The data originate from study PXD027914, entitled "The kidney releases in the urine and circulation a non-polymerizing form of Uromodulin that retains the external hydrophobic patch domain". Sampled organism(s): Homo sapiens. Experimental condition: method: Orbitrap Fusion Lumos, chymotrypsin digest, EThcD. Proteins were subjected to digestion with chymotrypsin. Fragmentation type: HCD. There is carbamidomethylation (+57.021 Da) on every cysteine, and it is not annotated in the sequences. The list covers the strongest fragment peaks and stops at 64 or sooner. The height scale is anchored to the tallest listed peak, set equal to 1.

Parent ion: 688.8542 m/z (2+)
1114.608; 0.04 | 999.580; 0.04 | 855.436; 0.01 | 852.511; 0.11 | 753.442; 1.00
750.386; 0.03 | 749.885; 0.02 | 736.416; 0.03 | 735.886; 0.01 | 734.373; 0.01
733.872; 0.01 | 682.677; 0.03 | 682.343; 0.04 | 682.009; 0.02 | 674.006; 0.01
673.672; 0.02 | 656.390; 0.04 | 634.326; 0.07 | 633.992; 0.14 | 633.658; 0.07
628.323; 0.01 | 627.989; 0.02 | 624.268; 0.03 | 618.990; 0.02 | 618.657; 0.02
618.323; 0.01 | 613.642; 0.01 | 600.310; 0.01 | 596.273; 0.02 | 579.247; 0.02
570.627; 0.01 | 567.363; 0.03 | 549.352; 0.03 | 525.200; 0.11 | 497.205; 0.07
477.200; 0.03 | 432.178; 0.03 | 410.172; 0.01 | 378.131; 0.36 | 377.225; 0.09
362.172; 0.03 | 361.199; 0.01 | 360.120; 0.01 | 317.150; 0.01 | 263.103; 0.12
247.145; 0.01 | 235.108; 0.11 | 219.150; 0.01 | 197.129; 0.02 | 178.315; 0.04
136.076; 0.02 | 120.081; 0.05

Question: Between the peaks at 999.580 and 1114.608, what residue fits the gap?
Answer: It works out to 115.028, which fits aspartate (D) (residue mass 115.027).

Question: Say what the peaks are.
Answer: {"361.199": "y2 +RW", "656.390": "y5 +PVV", "753.442": "y6 +P", "377.225": "y6++", "852.511": "y7 +V", "999.580": "y8 +F", "1114.608": "y9 +D", "263.103": "b2 +DF", "378.131": "b3 +D", "525.200": "b4 +F", "624.268": "b5 +V", "736.416": "y6-NH3", "360.120": "b3-H2O", "235.108": "a2", "497.205": "a4", "596.273": "a5", "197.129": "int VP", "219.150": "int FV-CO", "247.145": "int FV", "362.172": "int DFV", "410.172": "int FDF", "549.352": "int PPVVR", "120.081": "imm(F)"}

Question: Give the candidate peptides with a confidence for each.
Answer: DFDFVPPVVRW
How sure: 0.99

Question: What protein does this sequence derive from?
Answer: Complement C3 (C3, P01024), residues 1245 to 1255.

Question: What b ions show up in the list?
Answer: b2, b3, b4 and b5.

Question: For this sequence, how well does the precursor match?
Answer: The calculated m/z is 688.8535, so the error is +1.0 ppm.

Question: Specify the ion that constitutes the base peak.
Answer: Identity of m/z 753.442: y6 - the last 6 residues (PPVVRW), charge 1+.